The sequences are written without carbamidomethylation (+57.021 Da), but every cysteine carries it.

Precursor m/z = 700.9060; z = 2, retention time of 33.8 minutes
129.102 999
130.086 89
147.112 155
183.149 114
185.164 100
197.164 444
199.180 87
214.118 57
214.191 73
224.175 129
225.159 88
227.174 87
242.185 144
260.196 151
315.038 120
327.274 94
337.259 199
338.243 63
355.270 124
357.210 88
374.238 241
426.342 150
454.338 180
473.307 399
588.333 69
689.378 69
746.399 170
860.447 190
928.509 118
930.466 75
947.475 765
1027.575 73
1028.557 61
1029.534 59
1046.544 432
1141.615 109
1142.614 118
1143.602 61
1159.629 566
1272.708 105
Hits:
  KILVSNGTDVNLK [high]
Modifications: none | Chemical formula: C61H109N17O20 | Explained intensity: 86% | Backbone bonds with an ion: 12 of 12 | Protein's organism: Homo sapiens | Precursor neutral mass: 1399.797 Da | Order taken from the database: none
Identified fragments:
129.102 999 y1-H2O
130.086 89 y1-NH3
147.112 155 y1
183.149 114 n/a
185.164 100 n/a
197.164 444 n/a
199.180 87 int IL-CO
214.118 57 int VN
214.191 73 a2
224.175 129 b2-H2O
225.159 88 b2-NH3
227.174 87 int IL
242.185 144 b2
260.196 151 y2
315.038 120 n/a
327.274 94 a3
337.259 199 b3-H2O
338.243 63 b3-NH3
355.270 124 b3
357.210 88 y3-NH3
374.238 241 y3
426.342 150 a4
454.338 180 b4
473.307 399 y4
588.333 69 y5
689.378 69 y6
746.399 170 y7
860.447 190 y8
928.509 118 b9
930.466 75 n/a
947.475 765 y9
1027.575 73 b10
1028.557 61 n/a
1029.534 59 n/a
1046.544 432 y10
1141.615 109 b11
1142.614 118 b11+i
1143.602 61 n/a
1159.629 566 y11
1272.708 105 y12

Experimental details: Sample species: Homo sapiens. How were the ions fragmented? By HCD.